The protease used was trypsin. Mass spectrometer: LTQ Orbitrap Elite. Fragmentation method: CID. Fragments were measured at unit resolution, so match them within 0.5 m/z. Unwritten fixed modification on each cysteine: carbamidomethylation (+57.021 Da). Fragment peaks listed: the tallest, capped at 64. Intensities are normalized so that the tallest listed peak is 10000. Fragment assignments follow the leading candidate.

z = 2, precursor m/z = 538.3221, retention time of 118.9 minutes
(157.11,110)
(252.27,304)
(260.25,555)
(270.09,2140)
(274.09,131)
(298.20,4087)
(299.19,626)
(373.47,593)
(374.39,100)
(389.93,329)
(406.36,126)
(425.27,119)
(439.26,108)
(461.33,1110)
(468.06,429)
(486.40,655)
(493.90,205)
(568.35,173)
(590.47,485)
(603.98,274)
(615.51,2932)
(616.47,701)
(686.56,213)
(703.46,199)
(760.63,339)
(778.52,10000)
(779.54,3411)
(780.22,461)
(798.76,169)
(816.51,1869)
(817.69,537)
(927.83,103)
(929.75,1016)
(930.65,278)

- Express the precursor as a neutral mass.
  Taking the proton mass 1.00728 off the m/z and then multiplying by 2 gives 1074.630 Da.

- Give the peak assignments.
  y2 at 260.25, y3 at 373.47, y4 at 486.40, y5 at 615.51, y6 at 778.52, y6++ at 389.93, y8++ at 468.06, b3 at 298.20, b4 at 461.33, b5 at 590.47, b6 at 703.46, b7 at 816.51, b8 at 929.75, y6-H2O at 760.63, a3 at 270.09, y3 13C at 374.39, y5 13C at 616.47, y6 13C at 779.54, b7 13C at 817.69, b8 13C at 930.65

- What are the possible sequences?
  (+27.99)-LGVYELLLK (confidence 90%)

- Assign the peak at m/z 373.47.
  The peak at m/z 373.47 belongs to y3, i.e. the last 3 residues (LLK), charge 1+.